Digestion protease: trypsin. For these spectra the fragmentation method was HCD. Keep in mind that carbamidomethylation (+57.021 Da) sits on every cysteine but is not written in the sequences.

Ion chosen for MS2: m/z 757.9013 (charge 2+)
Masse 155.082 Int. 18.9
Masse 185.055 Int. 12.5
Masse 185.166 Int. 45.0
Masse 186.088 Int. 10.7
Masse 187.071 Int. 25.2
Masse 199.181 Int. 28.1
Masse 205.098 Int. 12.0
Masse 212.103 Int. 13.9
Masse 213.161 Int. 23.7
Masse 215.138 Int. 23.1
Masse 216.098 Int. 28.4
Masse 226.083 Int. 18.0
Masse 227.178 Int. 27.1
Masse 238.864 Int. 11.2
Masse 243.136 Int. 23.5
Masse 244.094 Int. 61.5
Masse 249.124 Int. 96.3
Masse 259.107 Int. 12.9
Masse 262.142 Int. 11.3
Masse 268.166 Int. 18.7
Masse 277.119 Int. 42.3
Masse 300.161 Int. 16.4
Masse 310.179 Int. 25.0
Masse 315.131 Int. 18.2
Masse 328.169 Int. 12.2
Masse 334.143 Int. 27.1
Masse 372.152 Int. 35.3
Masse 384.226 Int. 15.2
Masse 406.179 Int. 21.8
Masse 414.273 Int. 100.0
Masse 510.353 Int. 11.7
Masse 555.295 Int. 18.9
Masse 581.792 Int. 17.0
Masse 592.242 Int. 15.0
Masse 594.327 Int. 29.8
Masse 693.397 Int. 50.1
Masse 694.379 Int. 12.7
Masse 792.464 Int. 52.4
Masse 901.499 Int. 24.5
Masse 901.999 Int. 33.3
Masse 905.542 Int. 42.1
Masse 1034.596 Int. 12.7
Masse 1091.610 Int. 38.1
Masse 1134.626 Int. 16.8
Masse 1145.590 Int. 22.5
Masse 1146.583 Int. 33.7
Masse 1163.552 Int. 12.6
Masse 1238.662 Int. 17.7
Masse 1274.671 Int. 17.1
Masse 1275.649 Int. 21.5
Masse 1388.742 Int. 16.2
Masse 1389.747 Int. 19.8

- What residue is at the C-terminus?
  Lysine [K].

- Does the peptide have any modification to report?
  The answer is no.

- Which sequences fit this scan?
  {"EFFGELVVNAVYK": "confident, 99%"}

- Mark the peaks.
  310.18 y2; 594.33 y5; 693.40 y6; 792.46 y7; 905.54 y8; 1034.60 y9; 1091.61 y10; 1238.66 y11; 277.12 b2; 259.11 b2-H2O; 406.18 b3-H2O; 592.24 b5-H2O; 249.12 a2; 334.14 internal FGE; 384.23 internal VVNA
Probable second peptide in the scan: NEAGVPMVNLLHNENIIPGIK [z=3] - 244.09 b2; 315.13 b3; 372.15 b4; 414.27 y4; 1134.63 y10; 1275.65 b12